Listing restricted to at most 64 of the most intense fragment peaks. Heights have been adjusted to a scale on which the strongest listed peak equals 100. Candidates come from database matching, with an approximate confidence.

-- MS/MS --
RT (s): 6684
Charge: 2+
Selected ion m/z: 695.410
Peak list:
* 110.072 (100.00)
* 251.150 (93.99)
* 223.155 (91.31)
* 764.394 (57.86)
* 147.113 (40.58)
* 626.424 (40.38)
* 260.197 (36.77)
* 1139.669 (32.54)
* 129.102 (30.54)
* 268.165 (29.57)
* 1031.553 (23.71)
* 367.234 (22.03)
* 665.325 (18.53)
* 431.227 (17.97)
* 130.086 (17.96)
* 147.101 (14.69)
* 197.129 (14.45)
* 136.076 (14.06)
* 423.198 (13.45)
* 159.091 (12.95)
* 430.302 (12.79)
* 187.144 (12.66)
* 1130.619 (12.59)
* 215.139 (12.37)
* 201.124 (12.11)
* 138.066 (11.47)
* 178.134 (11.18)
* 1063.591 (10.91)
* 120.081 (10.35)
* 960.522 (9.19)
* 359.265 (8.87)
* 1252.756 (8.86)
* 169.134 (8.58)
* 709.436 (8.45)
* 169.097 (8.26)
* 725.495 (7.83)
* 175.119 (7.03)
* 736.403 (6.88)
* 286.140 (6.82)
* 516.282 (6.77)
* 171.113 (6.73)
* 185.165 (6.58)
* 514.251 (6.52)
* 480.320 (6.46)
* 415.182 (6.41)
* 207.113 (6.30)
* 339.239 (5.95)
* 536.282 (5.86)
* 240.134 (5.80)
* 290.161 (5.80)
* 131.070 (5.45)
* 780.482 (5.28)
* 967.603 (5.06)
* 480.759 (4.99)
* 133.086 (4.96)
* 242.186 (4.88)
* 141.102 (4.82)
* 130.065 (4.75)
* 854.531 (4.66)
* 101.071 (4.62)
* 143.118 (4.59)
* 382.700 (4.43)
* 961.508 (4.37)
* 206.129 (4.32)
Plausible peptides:
#1 HLGDLEVPVAVLK (99%)
Calculated mass: 1388.8028 Da
Bonds covered: 11 of 12
Fragment ions: 110.07 is imm(H) | 129.10 is y1-H2O+ | 130.09 is y1-NH3+ | 143.12 is internal LG-CO | 147.11 is y1+ | 169.13 is internal VP-CO | 171.11 is internal LG | 197.13 is internal VP | 223.16 is a2+ | 242.19 is y2-H2O+ | 251.15 is b2+ | 260.20 is y2+ | 268.17 is internal PVA | 286.14 is internal LGD | 290.16 is b3-H2O+ | 359.27 is y3+ | 367.23 is internal VPVA | 382.70 is b7++ | 415.18 is internal GDLE | 423.20 is b4+ | 430.30 is y4+ | 431.23 is b8++ | 480.32 is internal PVAVL | 480.76 is b9++ | 516.28 is b10++ | 536.28 is b5+ | 626.42 is y6+ | 665.33 is b6+ | 725.50 is y7+ | 736.40 is a7+ | 764.39 is b7+ | 854.53 is y8+ | 960.52 is b9+ | 1031.55 is b10+ | 1130.62 is b11+ | 1139.67 is y11+ | 1252.76 is y12+

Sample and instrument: Source species: Chlamydomonas reinhardtii. Sample conditions: strain: 21gr (CC-1690, mt+); genotype: wild type; material: cilia. Protein cleavage by trypsin. The instrument in this experiment was Q Exactive HF; ions were fragmented by HCD.